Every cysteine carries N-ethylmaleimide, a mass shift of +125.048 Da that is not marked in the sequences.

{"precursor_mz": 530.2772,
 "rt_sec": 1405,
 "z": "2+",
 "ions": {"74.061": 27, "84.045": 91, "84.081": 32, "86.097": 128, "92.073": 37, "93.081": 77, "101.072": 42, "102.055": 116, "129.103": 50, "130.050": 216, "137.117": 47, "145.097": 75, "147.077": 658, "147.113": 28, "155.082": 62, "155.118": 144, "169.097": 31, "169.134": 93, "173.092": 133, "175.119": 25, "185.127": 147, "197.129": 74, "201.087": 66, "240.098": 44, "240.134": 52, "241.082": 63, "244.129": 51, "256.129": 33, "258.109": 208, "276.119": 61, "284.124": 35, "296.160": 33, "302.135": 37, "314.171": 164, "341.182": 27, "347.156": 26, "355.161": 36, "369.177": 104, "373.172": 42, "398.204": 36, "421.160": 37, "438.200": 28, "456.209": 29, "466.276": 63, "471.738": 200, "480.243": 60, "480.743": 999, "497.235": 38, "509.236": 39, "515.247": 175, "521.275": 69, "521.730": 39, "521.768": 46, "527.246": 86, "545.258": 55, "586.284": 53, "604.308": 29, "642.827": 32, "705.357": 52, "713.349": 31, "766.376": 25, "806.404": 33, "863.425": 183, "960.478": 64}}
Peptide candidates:
- VPGTTQQYR[+10.0083]: 99%
Modified residues: a heavy SILAC label on R9 | Mass error: +1.3 ppm | Matched intensity: 37% | Backbone bonds with an ion: 6 of 8 | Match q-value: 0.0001 | Protein's organism: Drosophila melanogaster | Precursor neutral mass: 1058.540 Da
Ions assigned: {"74.06": "imm(T)", "84.05": "imm(Q-NH3)", "101.07": "imm(Q)", "169.13": "a2", "185.13": "y1", "197.13": "b2", "256.13": "internal PGT", "471.74": "y8-H2O 2+", "480.74": "y8 2+", "521.28": "parent-H2O 2+", "521.77": "parent-NH3 2+", "604.31": "y4", "705.36": "y5", "806.40": "y6", "863.43": "y7", "960.48": "y8"}

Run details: The origin of the sample is Drosophila melanogaster. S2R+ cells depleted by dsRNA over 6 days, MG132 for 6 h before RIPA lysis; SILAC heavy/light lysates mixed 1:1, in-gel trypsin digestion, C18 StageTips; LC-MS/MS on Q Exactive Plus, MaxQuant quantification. Experimental condition: strain: S2R+; material: cells; silac mix: Hakai knockdown (heavy) vs lacZ control knockdown (light), forward. Protease for the digest: trypsin. Instrument = Q Exactive Plus; fragmentation = HCD.